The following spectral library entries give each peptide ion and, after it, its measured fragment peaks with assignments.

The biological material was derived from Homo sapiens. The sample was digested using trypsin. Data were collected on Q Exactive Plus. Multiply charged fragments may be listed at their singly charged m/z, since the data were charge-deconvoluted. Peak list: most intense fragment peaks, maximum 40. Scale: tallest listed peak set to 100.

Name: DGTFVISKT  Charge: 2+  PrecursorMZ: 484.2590
#1 120.065 -- 11 = y1
#2 120.081 -- 42 = imm F
#3 129.102 -- 100
#4 136.075 -- 10
#5 145.060 -- 10 = a2
#6 147.112 -- 32
#7 158.576 -- 11
#8 173.056 -- 10 = b2
#9 175.118 -- 15
#10 215.139 -- 10
#11 216.133 -- 68 = int(SK)
#12 228.097 -- 32
#13 246.107 -- 14 = a3
#14 247.143 -- 9 = int(FV)
#15 248.159 -- 24 = y2
#16 256.092 -- 33 = b3-H2O
#17 274.102 -- 56 = b3
#18 317.180 -- 12 = y3-H2O
#19 329.218 -- 15 = int(ISK)
#20 335.191 -- 50 = y3
#21 375.165 -- 13
#22 399.738 -- 13
#23 403.160 -- 38 = b4-H2O
#24 409.318 -- 11
#25 412.255 -- 13
#26 421.261 -- 28
#27 448.276 -- 69 = y4
#28 465.252 -- 11
#29 498.265 -- 11
#30 530.332 -- 22
#31 547.344 -- 72 = y5
#32 611.346 -- 19
#33 615.309 -- 10 = b6-H2O
#34 631.373 -- 25
#35 634.283 -- 12
#36 694.410 -- 95 = y6
#37 841.495 -- 16
#38 931.470 -- 21
#39 949.499 -- 73
#40 1207.583 -- 36
Assignment confidence: 0.99